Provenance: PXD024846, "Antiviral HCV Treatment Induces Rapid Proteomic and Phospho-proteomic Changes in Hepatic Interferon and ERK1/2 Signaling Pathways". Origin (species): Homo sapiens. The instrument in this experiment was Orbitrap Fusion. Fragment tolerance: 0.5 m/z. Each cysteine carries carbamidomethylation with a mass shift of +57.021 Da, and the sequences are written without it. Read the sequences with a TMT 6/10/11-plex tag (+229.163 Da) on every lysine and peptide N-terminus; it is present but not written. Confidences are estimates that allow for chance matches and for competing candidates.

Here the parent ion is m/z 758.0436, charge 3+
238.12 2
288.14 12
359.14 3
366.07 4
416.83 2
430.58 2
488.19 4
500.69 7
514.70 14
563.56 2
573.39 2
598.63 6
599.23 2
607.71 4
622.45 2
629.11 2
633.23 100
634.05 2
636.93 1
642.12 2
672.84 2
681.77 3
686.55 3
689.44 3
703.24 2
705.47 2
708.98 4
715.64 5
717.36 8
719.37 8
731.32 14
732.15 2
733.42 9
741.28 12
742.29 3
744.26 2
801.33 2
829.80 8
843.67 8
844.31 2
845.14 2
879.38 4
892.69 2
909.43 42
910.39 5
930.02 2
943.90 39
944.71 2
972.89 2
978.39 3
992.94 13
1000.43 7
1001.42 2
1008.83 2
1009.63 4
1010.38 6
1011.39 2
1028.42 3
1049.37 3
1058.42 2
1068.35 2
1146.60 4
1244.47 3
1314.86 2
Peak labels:
288.14 → y2
359.14 → b1
488.19 → b2
514.70 → b7^2
573.39 → y5
633.23 → b10-H3PO4^2
681.77 → b11-H3PO4^2
717.36 → b12-H3PO4^2
731.32 → b4
732.15 → b4 13C
741.28 → y7
742.29 → y7 13C
829.80 → b15-H3PO4^2
909.43 → y9
910.39 → y9 13C
943.90 → b17-H3PO4^2
978.39 → y10-H3PO4
992.94 → b17^2
1010.38 → b7-H2O
1028.42 → b7
1058.42 → y10-H2O
1146.60 → y12-H3PO4
1244.47 → y12
Best hit: EESREPAPAS(ph)PAPAGVEIR - 99%
Mods: phosphorylation on S10
Precursor mass error: -0.4 ppm
Matched intensity: 71%
Cleavages seen: 8 of 18
Measured neutral mass: 2271.109 Da